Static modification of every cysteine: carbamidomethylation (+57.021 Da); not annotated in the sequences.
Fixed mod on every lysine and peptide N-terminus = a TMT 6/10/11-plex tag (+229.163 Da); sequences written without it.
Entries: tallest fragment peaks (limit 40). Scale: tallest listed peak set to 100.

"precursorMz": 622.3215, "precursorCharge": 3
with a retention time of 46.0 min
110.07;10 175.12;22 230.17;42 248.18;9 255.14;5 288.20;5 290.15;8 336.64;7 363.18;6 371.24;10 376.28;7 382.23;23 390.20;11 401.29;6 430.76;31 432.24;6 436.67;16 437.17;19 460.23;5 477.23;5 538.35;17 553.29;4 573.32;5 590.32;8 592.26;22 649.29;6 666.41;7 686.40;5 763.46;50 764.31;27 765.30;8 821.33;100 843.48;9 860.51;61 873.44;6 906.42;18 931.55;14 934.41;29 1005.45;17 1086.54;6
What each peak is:
- 175.12: y(1) +R
- 288.20: y(2) +I
- 401.29: y(3) +L
- 538.35: y(4) +H
- 666.41: y(5) +Q
- 763.46: y(6) +P
- 382.23: y(6)(2+)
- 860.51: y(7) +P
- 430.76: y(7)(2+)
- 931.55: y(8) +A
- 390.20: b(1) +C
- 477.23: b(2) +S
- 592.26: b(3) +D
- 649.29: b(4) +G
- 764.31: b(5) +D
- 821.33: b(6) +G
- 934.41: b(7) +L
- 1005.45: b(8) +A
- 843.48: y(7)-17
- 906.42: a(7)
- 363.18: internal PQH
- 460.23: internal PPQH
- 573.32: internal PPQHL
- 686.40: internal PPQHLI
- 110.07: imm(H)
- 230.17: intact tag
Ranked matches:
1) CSDGDGLAPPQHLIR [confident, 99%]
Molecular formula: C76[13C]4H130N23[15N]O25S; Order not shown by the fragments: none

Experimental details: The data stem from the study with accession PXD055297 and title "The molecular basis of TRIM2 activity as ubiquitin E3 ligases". Species in the dataset: Homo sapiens and Mus musculus. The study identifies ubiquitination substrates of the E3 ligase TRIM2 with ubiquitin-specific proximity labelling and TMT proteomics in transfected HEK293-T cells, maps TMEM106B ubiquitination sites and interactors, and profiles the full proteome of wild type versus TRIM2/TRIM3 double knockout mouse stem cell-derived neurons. Sample details: method: TMT isobaric labelling, high pH reversed-phase fractionation, nanoLC-MS/MS DDA; fraction: fraction 7. Peptides were produced with trypsin as the protease. Fragmentation | HCD.